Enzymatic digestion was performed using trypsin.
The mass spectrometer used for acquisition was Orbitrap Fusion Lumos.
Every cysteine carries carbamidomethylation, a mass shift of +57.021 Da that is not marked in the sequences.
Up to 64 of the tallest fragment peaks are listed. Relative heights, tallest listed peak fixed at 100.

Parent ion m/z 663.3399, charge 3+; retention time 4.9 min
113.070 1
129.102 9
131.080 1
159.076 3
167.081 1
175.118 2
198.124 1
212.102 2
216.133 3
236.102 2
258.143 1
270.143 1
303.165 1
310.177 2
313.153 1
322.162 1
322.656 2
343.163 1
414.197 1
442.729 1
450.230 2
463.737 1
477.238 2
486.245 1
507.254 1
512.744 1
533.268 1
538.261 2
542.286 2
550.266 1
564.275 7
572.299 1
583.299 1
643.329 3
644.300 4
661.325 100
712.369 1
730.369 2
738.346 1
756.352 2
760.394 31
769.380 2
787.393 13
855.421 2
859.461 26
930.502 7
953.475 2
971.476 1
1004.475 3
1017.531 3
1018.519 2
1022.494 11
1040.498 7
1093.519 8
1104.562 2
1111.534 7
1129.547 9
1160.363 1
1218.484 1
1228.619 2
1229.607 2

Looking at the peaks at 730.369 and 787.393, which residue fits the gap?
Gap of 57.024 observed, consistent with residue mass 57.021 for glycine (G).

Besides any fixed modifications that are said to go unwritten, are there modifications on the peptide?
No.

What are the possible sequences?
ASSKPATSGPSSAVVPNTSSR
ID confidence: near certain

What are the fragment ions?
a2 at 131.080, b2 at 159.076, y1 at 175.118, int(SK-18) at 198.124, int(PN) at 212.102, int(SK) at 216.133, int(SAV) at 258.143, int(PAT) at 270.143, int(SSK) at 303.165, int(PNT) at 313.153, y6-18(2+) at 322.162, y6-17(2+) at 322.656, int(TSGP) at 343.163, int(PATSG) at 414.197, b10(2+) at 442.729, y4 at 450.230, b11-18(2+) at 477.238, b11(2+) at 486.245, b6 at 542.286, y5 at 564.275, y6-17 at 644.300, y6 at 661.325, b8-18 at 712.369, b8 at 730.369, y7 at 760.394, b9-18 at 769.380, b9 at 787.393, b19-17(2+) at 855.421, y8 at 859.461, y9 at 930.502, b11-18 at 953.475, b11 at 971.476, y10 at 1017.531, b12-18 at 1040.498, y11 at 1104.562, b13-18 at 1111.534, b13 at 1129.547, b14 at 1228.619

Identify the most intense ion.
m/z 661.325 is due to y6, that is, the last 6 residues (PNTSSR), charge 1+.